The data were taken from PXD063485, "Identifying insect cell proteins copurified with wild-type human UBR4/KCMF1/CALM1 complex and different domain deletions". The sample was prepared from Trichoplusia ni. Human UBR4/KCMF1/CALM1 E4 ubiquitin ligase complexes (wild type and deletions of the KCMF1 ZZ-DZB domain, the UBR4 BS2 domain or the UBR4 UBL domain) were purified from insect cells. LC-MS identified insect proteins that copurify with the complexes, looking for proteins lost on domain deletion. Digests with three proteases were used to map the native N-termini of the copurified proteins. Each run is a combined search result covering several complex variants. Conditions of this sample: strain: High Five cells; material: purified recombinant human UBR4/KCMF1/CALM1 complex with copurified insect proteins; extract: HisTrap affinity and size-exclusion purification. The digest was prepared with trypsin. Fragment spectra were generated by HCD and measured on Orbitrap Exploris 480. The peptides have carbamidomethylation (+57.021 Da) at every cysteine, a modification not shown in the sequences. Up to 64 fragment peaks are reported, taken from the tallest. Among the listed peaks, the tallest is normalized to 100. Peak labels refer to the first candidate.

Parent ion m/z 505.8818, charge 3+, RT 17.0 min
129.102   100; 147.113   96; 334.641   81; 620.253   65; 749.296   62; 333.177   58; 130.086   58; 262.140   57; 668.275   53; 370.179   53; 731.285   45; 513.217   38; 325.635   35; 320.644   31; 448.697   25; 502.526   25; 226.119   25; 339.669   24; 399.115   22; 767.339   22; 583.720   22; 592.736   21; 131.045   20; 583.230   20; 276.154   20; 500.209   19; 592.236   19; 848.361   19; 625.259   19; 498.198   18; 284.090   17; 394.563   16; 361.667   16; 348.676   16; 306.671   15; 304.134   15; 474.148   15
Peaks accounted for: [(147.113, "y1 +K"), (262.140, "y2 +D"), (333.177, "y3 +A"), (620.253, "y6 +DGD"), (749.296, "y7 +E"), (848.361, "y8 +V"), (668.275, "b5"), (334.641, "b5++"), (767.339, "b6 +V"), (448.697, "b7++ +E"), (592.236, "b10++ +DGD"), (129.102, "y1-H2O"), (130.086, "y1-NH3"), (731.285, "y7-H2O"), (325.635, "b5-H2O++"), (583.230, "b10-H2O++"), (583.720, "b10-NH3++"), (131.045, "a1"), (500.209, "p-NH3+++"), (592.736, "b10++ isotope")]
Rank 1: [Carbamyl]-DHRESVEDGDADK [0.80]
Precursor neutral mass: 1514.624 Da